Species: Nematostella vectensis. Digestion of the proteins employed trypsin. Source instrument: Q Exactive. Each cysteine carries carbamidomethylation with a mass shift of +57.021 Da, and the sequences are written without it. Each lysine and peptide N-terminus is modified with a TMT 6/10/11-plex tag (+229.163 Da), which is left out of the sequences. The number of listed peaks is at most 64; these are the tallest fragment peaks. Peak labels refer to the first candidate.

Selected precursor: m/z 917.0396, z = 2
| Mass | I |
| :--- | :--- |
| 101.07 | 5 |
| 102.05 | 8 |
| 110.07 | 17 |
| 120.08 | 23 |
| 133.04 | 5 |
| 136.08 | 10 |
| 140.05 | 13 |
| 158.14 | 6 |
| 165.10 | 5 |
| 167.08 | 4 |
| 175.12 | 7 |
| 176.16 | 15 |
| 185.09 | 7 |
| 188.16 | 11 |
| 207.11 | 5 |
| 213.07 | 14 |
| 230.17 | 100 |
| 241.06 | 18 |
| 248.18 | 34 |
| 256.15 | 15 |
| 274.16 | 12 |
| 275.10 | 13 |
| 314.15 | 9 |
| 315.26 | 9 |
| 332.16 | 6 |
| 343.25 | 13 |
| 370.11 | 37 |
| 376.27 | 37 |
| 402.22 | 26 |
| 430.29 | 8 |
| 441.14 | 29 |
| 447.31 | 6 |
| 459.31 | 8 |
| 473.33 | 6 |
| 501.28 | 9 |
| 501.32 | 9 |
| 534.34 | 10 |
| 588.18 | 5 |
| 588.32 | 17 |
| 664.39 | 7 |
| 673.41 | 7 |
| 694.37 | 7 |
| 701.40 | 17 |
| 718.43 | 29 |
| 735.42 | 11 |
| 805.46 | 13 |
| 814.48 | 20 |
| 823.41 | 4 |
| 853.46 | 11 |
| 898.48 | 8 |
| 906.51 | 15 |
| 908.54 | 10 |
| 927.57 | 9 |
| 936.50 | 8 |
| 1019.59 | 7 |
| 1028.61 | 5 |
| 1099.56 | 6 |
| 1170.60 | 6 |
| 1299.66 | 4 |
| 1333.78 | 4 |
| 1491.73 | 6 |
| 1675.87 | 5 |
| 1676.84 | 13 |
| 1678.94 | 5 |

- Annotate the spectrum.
  230.17,cleaved tag
376.27,y1
402.22,b2
459.31,y2-18
501.28,b3
534.34,y3
588.32,b4
673.41,a5
701.40,b5
718.43,y5
805.46,y6
814.48,b6
906.51,y7
927.57,b7
1019.59,y8
1028.61,b8

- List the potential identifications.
  GDVSLLLTSPSGTK [very high, 99%]

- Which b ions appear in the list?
  b2, b3, b4, b5, b6, b7 and b8.